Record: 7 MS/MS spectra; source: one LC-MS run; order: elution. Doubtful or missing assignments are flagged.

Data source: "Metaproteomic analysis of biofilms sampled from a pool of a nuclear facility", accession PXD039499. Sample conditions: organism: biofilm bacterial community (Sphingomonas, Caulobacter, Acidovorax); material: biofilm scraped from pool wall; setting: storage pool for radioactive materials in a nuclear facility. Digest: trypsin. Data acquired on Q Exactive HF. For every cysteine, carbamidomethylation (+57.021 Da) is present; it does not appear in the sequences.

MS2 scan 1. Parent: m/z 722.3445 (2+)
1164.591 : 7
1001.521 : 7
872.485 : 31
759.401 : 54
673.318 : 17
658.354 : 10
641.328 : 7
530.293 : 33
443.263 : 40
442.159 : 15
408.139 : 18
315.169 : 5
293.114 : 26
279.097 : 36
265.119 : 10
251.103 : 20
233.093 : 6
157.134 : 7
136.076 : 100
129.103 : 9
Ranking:
1. YDYELTQSPAGAK via the M+1 peak: near certain
Fragment annotation:
y5	443.263
y6 +S	530.293
y7 +Q	658.354
y8 +T	759.401
y9 +L	872.485
y10 +E	1001.521
y11 +Y	1164.591
b2 +YD	279.097
b3 +Y	442.159
y1-18	129.103
y7-17	641.328
a2	251.103
YE-28 internal	265.119
YE internal	293.114
DYE internal	408.139
immonium Y	136.076

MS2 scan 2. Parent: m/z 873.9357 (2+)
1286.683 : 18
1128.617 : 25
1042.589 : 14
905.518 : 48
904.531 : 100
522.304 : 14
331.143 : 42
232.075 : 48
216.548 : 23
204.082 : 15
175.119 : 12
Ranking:
1. CAVESASHPTALIFSR via the M+1 peak: very likely
Fragment annotation:
y1 +R	175.119
y4 +IFS	522.304
y8	904.531
y10 +SH	1128.617
y12 +SA	1286.683
b2 +CA	232.075
b3 +V	331.143
a2	204.082

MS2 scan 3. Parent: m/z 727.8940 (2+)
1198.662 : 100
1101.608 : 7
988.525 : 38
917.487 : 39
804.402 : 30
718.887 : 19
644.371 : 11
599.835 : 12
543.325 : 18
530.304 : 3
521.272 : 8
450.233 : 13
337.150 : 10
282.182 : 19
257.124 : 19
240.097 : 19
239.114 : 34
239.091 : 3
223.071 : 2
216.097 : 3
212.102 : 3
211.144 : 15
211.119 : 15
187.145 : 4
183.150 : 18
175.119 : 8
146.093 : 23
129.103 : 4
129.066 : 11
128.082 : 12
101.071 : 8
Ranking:
1. QQPIALCTPGVTR(me): long shot
Fragment annotation:
y5	543.325
y6 +T	644.371
y7 +C	804.402
y8 +L	917.487
y9 +A	988.525
y10 +I	1101.608
y11 +P	1198.662
y11^2+	599.835
b2 +QQ	257.124
b2-18	239.114
b2-17	240.097
b3-17	337.150
b4-17	450.233
b5-17	521.272
a1	101.071
p-18^2+	718.887
PI-28 internal	183.150
PI internal	211.144
PIA internal	282.182

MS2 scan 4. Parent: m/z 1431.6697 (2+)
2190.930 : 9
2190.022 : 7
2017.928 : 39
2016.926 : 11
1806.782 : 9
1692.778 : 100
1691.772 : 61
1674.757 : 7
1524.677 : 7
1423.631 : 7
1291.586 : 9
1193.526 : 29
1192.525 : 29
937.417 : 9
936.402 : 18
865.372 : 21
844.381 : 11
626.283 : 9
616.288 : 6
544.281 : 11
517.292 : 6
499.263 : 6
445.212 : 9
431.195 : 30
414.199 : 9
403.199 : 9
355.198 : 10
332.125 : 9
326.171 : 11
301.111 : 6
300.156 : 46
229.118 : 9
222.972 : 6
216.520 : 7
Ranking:
1. VEAMIQGDPLDPATMVGAQASQEQMDK via the M+2 peak: very likely
Fragment annotation:
y7	865.372
y8 +A	936.402
y11 +GAQ	1192.525
y12 +V	1291.586
y16	1691.772
y17 +D	1806.782
y19 +PL	2016.926
b2 +VE	229.118
b3 +A	300.156
b4 +M	431.195
b5 +I	544.281
b8 +QGD	844.381
y16-17	1674.757
a4	403.199
QGD internal	301.111
DPL internal	326.171
EAM internal	332.125
IQGD internal	414.199
EAMI internal	445.212
y11 isotope	1193.526
y16 isotope	1692.778
y19 isotope	2017.928

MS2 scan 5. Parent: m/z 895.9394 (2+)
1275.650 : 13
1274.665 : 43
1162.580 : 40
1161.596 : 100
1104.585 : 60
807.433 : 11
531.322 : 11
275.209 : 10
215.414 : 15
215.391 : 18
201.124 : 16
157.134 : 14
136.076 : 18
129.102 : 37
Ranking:
1. AGMAGELGPEAFETVVGR: very likely
Fragment annotation:
y5	531.322
y7 +FE	807.433
y10 +PEA	1104.585
y11 +G	1161.596
y12 +L	1274.665
TV internal	201.124

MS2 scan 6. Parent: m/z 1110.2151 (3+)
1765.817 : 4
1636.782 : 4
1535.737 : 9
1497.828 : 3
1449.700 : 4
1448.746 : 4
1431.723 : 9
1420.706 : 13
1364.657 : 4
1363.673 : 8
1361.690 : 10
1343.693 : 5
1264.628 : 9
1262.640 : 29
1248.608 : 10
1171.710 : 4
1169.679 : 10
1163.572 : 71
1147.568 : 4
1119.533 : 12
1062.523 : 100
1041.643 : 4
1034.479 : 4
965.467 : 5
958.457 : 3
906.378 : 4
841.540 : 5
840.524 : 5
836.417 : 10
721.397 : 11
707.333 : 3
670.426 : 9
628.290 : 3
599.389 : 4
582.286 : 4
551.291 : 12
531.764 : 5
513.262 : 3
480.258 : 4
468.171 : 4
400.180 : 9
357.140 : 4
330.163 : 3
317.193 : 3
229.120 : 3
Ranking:
1. VGQDLDYDKLTLSIETDGTVTPEDAVAYAAR via the M+2 peak: near certain
Fragment annotation:
y3 +AAR	317.193
y4 +Y	480.258
y5 +A	551.291
y7 +AV	721.397
y8 +D	836.417
y9 +E	965.467
y10 +P	1062.523
y10^2+	531.764
y11 +T	1163.572
y11^2+	582.286
y12 +V	1262.640
y13 +T	1363.673
y14 +G	1420.706
y15 +D	1535.737
y16 +T	1636.782
y17 +E	1765.817
b4	400.180
b5 +L	513.262
b6 +D	628.290
b8 +YD	906.378
b9 +K	1034.479
b10 +L	1147.568
b11 +T	1248.608
b12 +L	1361.690
b13 +S	1448.746
b12-18	1343.693
b13-17	1431.723
SIE internal	330.163

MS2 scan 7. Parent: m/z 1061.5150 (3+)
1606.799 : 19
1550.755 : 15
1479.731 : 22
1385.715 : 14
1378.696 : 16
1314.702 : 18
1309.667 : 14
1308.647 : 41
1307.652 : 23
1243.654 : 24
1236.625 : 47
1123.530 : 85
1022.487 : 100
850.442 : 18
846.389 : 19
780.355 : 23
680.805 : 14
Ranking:
1. LQSQSTSNPCSVAQAAATAALTGDQSFLAER via the M+2 peak: very likely
Fragment annotation:
y7	850.442
y9 +GD	1022.487
y10 +T	1123.530
y11 +L	1236.625
y12 +A	1307.652
y13 +A	1378.696
y14 +T	1479.731
y15 +A	1550.755
b8	846.389
y12 isotope	1308.647